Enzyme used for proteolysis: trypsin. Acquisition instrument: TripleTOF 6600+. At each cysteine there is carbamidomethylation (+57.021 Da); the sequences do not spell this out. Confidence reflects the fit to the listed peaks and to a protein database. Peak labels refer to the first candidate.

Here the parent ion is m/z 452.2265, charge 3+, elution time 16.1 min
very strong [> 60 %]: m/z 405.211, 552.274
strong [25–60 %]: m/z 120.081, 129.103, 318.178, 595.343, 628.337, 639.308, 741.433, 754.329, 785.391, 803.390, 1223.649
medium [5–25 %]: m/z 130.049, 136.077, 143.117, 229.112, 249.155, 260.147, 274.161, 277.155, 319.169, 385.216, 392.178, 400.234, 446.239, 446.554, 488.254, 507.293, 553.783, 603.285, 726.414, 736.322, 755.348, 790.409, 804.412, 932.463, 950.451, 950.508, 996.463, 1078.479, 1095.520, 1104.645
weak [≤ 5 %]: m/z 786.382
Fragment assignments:
318.178: y3
405.211: y4
552.274: y5
639.308: y6
754.329: y7
996.463: y9
1095.520: y10
1223.649: y11
260.147: b2
488.254: b4
803.390: b7
950.451: b8
129.103: y1-18
736.322: y7-18
785.391: b7-18
786.382: b7-17
932.463: b8-18
446.554: precursor-17^3+
120.081: imm(F)
Candidate: MKVEIDSFSGNK
Posterior probability: 0.99
Monoisotopic mass: 1353.6599 Da | Backbone bonds with an ion: 9 of 11 | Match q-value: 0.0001 | Neutral mass: 1353.658 Da